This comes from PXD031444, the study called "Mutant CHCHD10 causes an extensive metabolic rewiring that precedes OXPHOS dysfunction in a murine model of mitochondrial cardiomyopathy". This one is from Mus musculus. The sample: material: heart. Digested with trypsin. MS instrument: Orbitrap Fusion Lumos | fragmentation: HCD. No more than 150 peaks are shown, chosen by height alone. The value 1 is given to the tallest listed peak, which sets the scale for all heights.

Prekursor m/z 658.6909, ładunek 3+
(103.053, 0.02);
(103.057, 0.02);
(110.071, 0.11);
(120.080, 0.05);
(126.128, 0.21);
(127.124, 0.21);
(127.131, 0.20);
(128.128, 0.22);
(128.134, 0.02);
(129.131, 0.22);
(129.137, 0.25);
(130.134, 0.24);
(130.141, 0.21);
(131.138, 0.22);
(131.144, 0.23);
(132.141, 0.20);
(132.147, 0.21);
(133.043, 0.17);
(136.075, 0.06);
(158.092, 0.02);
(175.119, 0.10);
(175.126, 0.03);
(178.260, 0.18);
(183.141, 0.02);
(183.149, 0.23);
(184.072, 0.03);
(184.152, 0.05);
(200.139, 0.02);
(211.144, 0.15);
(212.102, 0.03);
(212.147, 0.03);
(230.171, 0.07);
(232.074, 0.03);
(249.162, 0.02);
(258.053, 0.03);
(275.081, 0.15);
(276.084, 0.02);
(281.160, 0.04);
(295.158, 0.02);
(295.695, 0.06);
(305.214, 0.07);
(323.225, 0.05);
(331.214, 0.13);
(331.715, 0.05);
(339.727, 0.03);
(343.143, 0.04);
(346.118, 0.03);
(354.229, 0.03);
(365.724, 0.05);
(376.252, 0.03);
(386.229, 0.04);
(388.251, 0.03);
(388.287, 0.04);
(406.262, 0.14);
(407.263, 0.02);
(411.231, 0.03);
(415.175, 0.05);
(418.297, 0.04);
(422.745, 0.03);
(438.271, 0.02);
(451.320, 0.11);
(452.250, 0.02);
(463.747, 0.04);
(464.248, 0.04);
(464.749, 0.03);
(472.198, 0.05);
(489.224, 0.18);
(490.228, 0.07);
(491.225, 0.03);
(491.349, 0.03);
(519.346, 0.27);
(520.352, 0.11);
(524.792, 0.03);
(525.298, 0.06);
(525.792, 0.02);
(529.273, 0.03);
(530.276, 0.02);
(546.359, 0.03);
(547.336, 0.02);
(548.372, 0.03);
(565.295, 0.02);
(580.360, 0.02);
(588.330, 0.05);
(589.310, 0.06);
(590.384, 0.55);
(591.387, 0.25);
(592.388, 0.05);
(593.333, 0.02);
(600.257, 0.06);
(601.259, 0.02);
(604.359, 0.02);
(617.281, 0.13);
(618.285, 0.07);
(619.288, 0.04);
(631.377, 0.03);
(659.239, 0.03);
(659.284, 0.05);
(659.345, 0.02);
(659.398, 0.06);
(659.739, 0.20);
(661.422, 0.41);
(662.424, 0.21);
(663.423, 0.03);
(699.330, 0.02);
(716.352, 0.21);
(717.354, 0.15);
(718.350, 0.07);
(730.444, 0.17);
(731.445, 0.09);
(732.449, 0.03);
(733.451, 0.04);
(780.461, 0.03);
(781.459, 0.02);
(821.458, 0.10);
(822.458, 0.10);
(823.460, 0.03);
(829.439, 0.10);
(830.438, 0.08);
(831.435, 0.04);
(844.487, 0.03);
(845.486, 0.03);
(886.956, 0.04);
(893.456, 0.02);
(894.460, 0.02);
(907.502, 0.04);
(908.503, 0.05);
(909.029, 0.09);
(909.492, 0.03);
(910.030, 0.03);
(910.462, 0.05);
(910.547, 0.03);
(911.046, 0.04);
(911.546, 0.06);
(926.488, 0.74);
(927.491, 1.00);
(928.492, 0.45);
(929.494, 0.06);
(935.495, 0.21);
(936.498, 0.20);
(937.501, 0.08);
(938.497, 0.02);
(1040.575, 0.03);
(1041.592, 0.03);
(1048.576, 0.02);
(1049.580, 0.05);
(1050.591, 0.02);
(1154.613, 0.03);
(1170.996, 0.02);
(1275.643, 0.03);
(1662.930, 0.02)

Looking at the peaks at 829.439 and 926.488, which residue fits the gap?
Observed difference: 97.049. Matching residue: proline (P). Residue mass: 97.053.

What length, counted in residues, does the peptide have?
Peptide length = 15 residues.

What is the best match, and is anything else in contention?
{"[+304.2071]-TIAAC[+57.0215]NLPIVQGPC[+57.0215]R": "secure, 99%"}

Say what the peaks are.
926.49 [y8+]; 590.38 [b3+]; 661.42 [b4+]; 519.35 [b2+]; 591.39 [b3+ isotope]; 129.14 [reporter]; 130.13 [reporter]; 131.14 [reporter]; 183.15 [int LP-CO]; 129.13 [reporter]; 128.13 [reporter]; 131.14 [reporter]; 126.13 [reporter]; 935.50 [b6+]; 127.12 [reporter]; 132.15 [reporter]; 130.14 [reporter]; 662.42 [b4+ isotope]; 716.35 [y6+]; 132.14 [reporter]; 936.50 [b6+ isotope]; 127.13 [reporter]; 489.22 [y4+]; 133.04 [imm(C(cam))]; 275.08 [int C[+57.0215]N]; 211.14 [int LP]; 717.35 [y6+ isotope]; 406.26 [b1+]; 617.28 [y5+]; 520.35 [b2+ isotope]; 175.12 [y1+]; 829.44 [y7+]; 821.46 [b5+]; 822.46 [b5+ isotope]; 937.50 [b6+ 2nd isotope]; 830.44 [y7+ isotope]; 618.29 [y5+ isotope]; 490.23 [y4+ isotope]; 305.21 [intact tag]; 600.26 [y5-NH3+]; 472.20 [y4-NH3+]; 415.18 [y3-NH3+]; 592.39 [b3+ 2nd isotope]; 184.15 [int LP-CO isotope]; 464.25 [y8++ isotope]; 907.50 [a6+]; 463.75 [y8++]; 619.29 [y5+ 2nd isotope]; 831.44 [y7+ 2nd isotope]; 346.12 [int AC[+57.0215]N]; 232.07 [int AC[+57.0215]]; 823.46 [b5+ 2nd isotope]; 212.15 [int LP isotope]; 464.75 [y8++ 2nd isotope]; 491.35 [a2+]; 663.42 [b4+ 2nd isotope]; 438.27 [int NLPI]; 699.33 [y6-NH3+]; 938.50 [b6+ 3rd isotope]; 407.26 [b1+ isotope]; 1048.58 [b7+]; 601.26 [y5-NH3+ isotope]; 276.08 [int C[+57.0215]N isotope]; 128.13 [reporter]; 158.09 [y1-NH3+]